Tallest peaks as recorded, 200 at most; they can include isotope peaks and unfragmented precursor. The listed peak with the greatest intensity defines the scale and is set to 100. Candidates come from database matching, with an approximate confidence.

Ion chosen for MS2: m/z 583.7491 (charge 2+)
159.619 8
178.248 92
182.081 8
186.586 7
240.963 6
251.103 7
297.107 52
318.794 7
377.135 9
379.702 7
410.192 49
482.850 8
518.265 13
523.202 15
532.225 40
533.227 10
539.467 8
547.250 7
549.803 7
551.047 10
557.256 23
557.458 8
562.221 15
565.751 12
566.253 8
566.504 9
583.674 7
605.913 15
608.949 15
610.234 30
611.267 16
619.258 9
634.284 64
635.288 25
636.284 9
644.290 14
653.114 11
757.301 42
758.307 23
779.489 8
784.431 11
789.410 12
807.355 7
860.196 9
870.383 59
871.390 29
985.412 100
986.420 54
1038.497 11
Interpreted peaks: 182.081 y1 | 297.107 y2 | 410.192 y3 | 557.256 y4 | 644.290 y5 | 807.355 y6 | 523.202 b4 | 610.234 b5 | 757.301 b6 | 870.383 b7 | 985.412 b8 | 251.103 internal YS | 758.307 b6 isotope | 871.390 b7 isotope | 986.420 b8 isotope
Peptide: ETEYSFLDY
Estimated probability: 0.99
PTMs: none
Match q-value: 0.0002
Protein: Copine-1 (CPNE1, Q99829)
Position in protein: 269-277

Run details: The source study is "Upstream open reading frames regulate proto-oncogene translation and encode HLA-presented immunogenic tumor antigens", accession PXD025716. In terms of species, the sample is from Homo sapiens. Sample conditions: material: CD34-enriched hematopoietic progenitor cells from mobilized blood; clinical group: benign (no hematological malignancy); extract: HLA class I peptides (W6/32 immunoaffinity); method: nano-LC-MS/MS, Orbitrap Fusion Lumos, CID, positive. No enzymatic digestion preceded the measurement of these peptides. Precursor fragmentation: CID.